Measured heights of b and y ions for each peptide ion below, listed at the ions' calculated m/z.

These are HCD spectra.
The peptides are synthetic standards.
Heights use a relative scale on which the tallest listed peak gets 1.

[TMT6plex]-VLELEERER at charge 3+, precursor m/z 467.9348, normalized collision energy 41
175.1190 = 0.65 <y1>; 230.6350 = 0.28 <y3++>; 295.1562 = 0.63 <y4++>;
304.1616 = 0.29 <y2>; 329.2386 = 0.82 <b1>; 359.6776 = 0.03 <y5++>;
416.2196 = 0.27 <y6++>; 442.3227 = 0.79 <b2>; 460.2627 = 0.05 <y3>;
480.7409 = 0.07 <y7++>; 537.2829 = 0.18 <y8++>; 549.8215 = 0.04 <b7++>;
571.3653 = 1.00 <b3>; 589.3052 = 0.05 <y4>; 684.4493 = 0.17 <b4>;
718.3478 = 0.05 <y5>; 813.4919 = 0.11 <b5>; 831.4319 = 0.05 <y6>;
960.4745 = 0.05 <y7>; 1073.5586 = 0.06 <y8>

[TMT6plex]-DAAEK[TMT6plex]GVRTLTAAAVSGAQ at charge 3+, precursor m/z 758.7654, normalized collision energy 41
147.0764 = 0.32 <y1>; 218.1135 = 0.05 <y2>; 275.1350 = 0.04 <y3>;
345.1971 = 0.24 <b1>; 416.2343 = 0.06 <b2>; 487.2714 = 0.05 <b3>;
515.8003 = 0.03 <b6++>; 565.3345 = 0.07 <b7++>; 616.3140 = 0.06 <b4>;
643.3851 = 0.05 <b8++>; 750.4509 = 0.10 <b10++>; 800.9748 = 0.17 <b11++>;
829.9912 = 0.07 <y15++>; 836.4933 = 0.38 <b12++>; 872.0119 = 1.00 <b13++>;
907.5305 = 0.84 <b14++>; 957.0646 = 0.09 <b15++>; 1000.5807 = 0.09 <b16++>;
1029.0914 = 0.11 <b17++>

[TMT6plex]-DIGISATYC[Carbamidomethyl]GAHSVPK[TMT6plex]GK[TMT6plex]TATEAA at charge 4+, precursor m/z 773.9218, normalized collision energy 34
345.1971 = 0.25 <b1>; 458.2812 = 0.10 <b2>; 515.3027 = 0.27 <b3>;
585.6770 = 0.21 <y13+++>; 628.3867 = 0.42 <b4>; 681.7068 = 0.06 <y16+++>;
715.4188 = 0.35 <b5>; 716.4322 = 1.00 <y10++>; 736.0612 = 0.08 <y17+++>;
738.3611 = 0.17 <b12++>; 765.9664 = 0.23 <y11++>; 781.8772 = 0.15 <b13++>;
786.4559 = 0.27 <b6>; 809.4824 = 0.58 <y12++>; 822.4335 = 0.15 <y20+++>;
878.0119 = 0.29 <y13++>; 887.5035 = 0.35 <b7>; 913.5305 = 0.08 <y14++>;
942.0412 = 0.21 <y15++>; 977.5465 = 0.08 <y8>; 1022.0565 = 0.23 <y16++>;
1050.5669 = 0.10 <b8>; 1103.5881 = 0.08 <y17++>; 1338.6561 = 0.12 <b11>;
1431.8572 = 0.10 <y10>

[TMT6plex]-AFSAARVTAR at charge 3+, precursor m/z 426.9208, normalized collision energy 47
175.1190 = 1.00 <y1>; 246.1561 = 0.15 <y2>; 301.2073 = 0.87 <b1>;
337.2088 = 0.03 <y6++>; 347.2037 = 0.31 <y3>; 372.7274 = 0.01 <y7++>;
416.2434 = 0.04 <y8++>; 417.2452 = 0.19 <b6++>; 446.2722 = 0.32 <y4>;
448.2757 = 0.59 <b2>; 466.7794 = 0.02 <b7++>; 489.7776 = 0.04 <y9++>;
517.3032 = 0.30 <b8++>; 535.3077 = 0.59 <b3>; 606.3448 = 0.29 <b4>;
677.3820 = 0.07 <b5>

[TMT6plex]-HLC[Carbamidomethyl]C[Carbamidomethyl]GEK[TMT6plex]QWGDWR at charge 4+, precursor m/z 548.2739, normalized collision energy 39
175.1190 = 0.25 <y1>; 184.1182 = 0.05 <b1++>; 240.6602 = 0.02 <b2++>;
320.6756 = 0.07 <b3++>; 361.1983 = 1.00 <y2>; 367.2291 = 0.65 <b1>;
400.6909 = 0.02 <b4++>; 429.2016 = 0.03 <b5++>; 448.5703 = 0.06 <b7+++>;
480.3132 = 0.33 <b2>; 491.2565 = 0.02 <b8+++>; 493.7229 = 0.03 <b6++>;
533.2466 = 0.08 <y4>; 602.8249 = 0.09 <y7++>; 640.3438 = 0.08 <b3>;
667.3462 = 0.04 <y8++>; 672.3519 = 0.08 <b7++>; 695.8569 = 0.11 <y9++>;
719.3260 = 0.07 <y5>; 736.3812 = 0.07 <b8++>; 775.8722 = 0.10 <y10++>;
847.3846 = 0.05 <y6>; 855.8876 = 0.02 <y11++>; 857.3959 = 0.01 <b5>;
986.4385 = 0.02 <b6>

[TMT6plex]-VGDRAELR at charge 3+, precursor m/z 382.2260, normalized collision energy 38
175.1190 = 0.98 <y1>; 288.2030 = 1.00 <y2>; 322.6956 = 0.50 <y5++>;
329.1977 = 0.29 <b4++>; 329.2386 = 0.23 <b1>; 364.7163 = 0.10 <b5++>;
386.2601 = 0.28 <b2>; 408.7198 = 0.21 <y7++>; 417.2456 = 0.26 <y3>;
429.2375 = 0.59 <b6++>; 485.7796 = 0.07 <b7++>; 488.2827 = 0.46 <y4>;
501.2870 = 0.46 <b3>

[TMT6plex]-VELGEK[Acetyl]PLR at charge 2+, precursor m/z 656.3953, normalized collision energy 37
175.1190 = 0.89 <y1>; 329.2386 = 0.72 <b1>; 385.2558 = 0.46 <y3>;
458.2812 = 0.85 <b2>; 464.2711 = 0.08 <b6++>; 555.3613 = 1.00 <y4>;
571.3653 = 0.37 <b3>; 628.3867 = 0.28 <b4>; 741.4254 = 0.44 <y6>;
757.4293 = 0.80 <b5>; 854.5094 = 0.58 <y7>; 927.5349 = 0.87 <b6>;
983.5520 = 0.73 <y8>; 1137.6718 = 0.22 <b8>

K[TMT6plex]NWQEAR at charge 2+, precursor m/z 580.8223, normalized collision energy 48
175.1190 = 0.79 <y1>; 246.1561 = 0.56 <y2>; 472.3081 = 1.00 <b2>;
503.2572 = 0.08 <y4>; 658.3874 = 0.19 <b3>; 689.3365 = 0.06 <y5>;
786.4460 = 0.07 <b4>; 915.4886 = 0.05 <b5>

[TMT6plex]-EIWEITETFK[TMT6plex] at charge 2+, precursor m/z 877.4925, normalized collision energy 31
359.2128 = 1.00 <b1>; 376.2757 = 0.59 <y1>; 472.2969 = 0.91 <b2>;
523.3442 = 0.36 <y2>; 624.3918 = 0.50 <y3>; 658.3762 = 0.43 <b3>;
753.4344 = 0.27 <y4>; 787.4188 = 0.85 <b4>; 854.4821 = 0.84 <y5>;
900.5028 = 0.56 <b5>; 967.5662 = 0.57 <y6>; 1001.5505 = 0.19 <b6>;
1096.6088 = 0.51 <y7>; 1130.5931 = 0.29 <b7>; 1231.6407 = 0.21 <b8>;
1282.6881 = 0.71 <y8>; 1395.7721 = 0.36 <y9>

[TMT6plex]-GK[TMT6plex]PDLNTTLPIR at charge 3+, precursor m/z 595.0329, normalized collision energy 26
175.1190 = 0.12 <y1>; 322.7284 = 0.06 <b2++>; 385.2558 = 0.02 <y3>;
428.7683 = 1.00 <b4++>; 485.3103 = 0.03 <b5++>; 498.3398 = 0.01 <y4>;
542.3318 = 0.05 <b6++>; 592.8556 = 0.03 <b7++>; 599.3875 = 0.02 <y5>;
643.3795 = 0.07 <b8++>; 699.9215 = 0.18 <b9++>; 700.4352 = 0.12 <y6>;
748.4479 = 0.02 <b10++>; 748.9536 = 0.02 <y11++>; 804.9899 = 0.14 <b11++>;
814.4781 = 0.20 <y7>; 927.5622 = 0.37 <y8>; 1139.6418 = 0.03 <y10>

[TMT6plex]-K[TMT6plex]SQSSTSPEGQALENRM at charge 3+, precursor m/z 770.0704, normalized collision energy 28
420.2024 = 0.33 <y3>; 539.3188 = 0.33 <b6++>; 582.8349 = 1.00 <b7++>;
695.8826 = 0.67 <b9++>; 1144.5415 = 0.33 <y10>